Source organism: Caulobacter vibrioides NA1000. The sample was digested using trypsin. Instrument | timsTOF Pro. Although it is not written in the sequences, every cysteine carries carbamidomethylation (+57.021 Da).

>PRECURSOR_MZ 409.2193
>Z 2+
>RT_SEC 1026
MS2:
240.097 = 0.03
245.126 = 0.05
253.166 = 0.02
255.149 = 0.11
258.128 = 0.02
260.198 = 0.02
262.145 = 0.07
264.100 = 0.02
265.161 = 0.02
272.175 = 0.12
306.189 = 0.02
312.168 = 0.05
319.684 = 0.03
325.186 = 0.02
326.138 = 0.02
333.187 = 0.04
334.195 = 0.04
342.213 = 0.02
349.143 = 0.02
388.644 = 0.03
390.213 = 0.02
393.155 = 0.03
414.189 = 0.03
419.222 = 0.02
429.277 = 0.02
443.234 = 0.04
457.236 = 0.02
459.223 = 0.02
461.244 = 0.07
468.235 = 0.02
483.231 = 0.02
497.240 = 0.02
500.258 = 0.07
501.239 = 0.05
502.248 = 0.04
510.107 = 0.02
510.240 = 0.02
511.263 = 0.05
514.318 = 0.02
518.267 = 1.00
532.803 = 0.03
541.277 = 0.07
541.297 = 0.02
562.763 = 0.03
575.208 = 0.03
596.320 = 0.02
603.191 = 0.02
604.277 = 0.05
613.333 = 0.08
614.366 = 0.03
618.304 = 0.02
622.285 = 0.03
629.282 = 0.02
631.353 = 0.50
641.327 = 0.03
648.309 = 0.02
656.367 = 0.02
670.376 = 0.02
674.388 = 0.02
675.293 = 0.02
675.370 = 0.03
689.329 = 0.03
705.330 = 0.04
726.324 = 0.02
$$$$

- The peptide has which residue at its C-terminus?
  Arginine, i.e. R.

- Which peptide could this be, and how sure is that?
  WIGQASR (strong)

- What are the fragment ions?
  y(2)-17 (245.126); a(2) (272.175); y(3) (333.187); y(4)-18 (443.234); y(4) (461.244); y(5)-18 (500.258); y(5)-17 (501.239); y(5) (518.267); y(6)-18 (613.333); y(6) (631.353)

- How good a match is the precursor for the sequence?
  The theoretical value, m/z 409.2194, yields a relative error of -0.2 ppm.